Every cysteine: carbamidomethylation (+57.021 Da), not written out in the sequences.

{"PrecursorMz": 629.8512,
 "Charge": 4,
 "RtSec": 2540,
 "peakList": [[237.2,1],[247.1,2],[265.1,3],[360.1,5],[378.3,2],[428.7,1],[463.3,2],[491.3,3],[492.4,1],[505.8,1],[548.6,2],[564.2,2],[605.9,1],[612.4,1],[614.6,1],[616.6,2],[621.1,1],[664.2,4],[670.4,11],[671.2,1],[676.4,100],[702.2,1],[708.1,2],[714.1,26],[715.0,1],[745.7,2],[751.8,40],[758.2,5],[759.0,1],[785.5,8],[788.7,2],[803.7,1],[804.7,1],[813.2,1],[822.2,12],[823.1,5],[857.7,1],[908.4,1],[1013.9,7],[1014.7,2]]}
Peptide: YTLLPNTAGASTAEEAVRIARLAK [very high, 99%]
PTMs: none | Molecular formula: C110H186N32O35 | Error: -0.1 ppm | Matched intensity: 85% | Bonds covered: 6 of 23 | Organism: Bacillus subtilis | Neutral mass: 2515.376 Da
Peak identities: [(265.1, "b2"), (360.1, "b3-H2O"), (378.3, "b3"), (463.3, "a4"), (491.3, "b4"), (664.2, "y12++"), (670.4, "y20-H2O+++"), (676.4, "y20+++"), (714.1, "y21+++"), (751.8, "y22+++ or b15-H2O++"), (758.2, "y14++"), (785.5, "b7-H2O or y23+++"), (822.2, "y16++"), (1013.9, "y20++")]

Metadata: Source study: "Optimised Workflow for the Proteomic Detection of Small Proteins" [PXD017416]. Species: Bacillus subtilis subsp. subtilis str. 168. Sample conditions: strain: 168 trp+; material: cells (intracellular proteins); extract: Lys-C digest; method: LTQ Orbitrap Elite, CID. These are CID spectra. Fragment m/z values are accurate only to about 0.5.